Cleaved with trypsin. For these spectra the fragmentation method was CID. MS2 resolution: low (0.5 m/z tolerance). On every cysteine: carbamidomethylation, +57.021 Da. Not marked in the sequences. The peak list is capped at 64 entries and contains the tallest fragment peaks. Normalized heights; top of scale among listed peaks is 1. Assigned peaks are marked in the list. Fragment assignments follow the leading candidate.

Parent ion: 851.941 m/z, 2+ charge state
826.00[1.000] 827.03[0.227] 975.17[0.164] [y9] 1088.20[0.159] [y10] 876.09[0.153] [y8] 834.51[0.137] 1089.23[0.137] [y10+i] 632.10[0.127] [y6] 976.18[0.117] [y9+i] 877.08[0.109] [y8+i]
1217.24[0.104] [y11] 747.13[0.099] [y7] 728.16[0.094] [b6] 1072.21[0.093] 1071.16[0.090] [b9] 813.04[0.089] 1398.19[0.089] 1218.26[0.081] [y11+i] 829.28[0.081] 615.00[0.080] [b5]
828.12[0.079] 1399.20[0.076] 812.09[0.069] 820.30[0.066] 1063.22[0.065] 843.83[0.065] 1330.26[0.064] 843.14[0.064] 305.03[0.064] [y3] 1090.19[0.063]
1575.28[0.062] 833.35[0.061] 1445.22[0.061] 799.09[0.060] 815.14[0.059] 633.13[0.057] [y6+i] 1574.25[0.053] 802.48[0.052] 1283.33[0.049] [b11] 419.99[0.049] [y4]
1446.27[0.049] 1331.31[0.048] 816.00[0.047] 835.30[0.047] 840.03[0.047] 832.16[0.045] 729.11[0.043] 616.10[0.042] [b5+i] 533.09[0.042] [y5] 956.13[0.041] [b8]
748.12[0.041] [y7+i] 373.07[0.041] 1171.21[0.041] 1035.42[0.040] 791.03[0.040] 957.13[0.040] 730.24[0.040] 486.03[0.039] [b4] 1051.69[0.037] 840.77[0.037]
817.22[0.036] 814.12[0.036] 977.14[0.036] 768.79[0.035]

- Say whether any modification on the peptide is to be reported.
  No reportable modification.

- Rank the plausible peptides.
  KEDLELVEDVLDSAK [very high, 99%]

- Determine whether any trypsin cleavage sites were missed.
  1 found, after K1.

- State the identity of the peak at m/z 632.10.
  Identity of m/z 632.10: y6 - the last 6 residues (VLDSAK), charge 1+.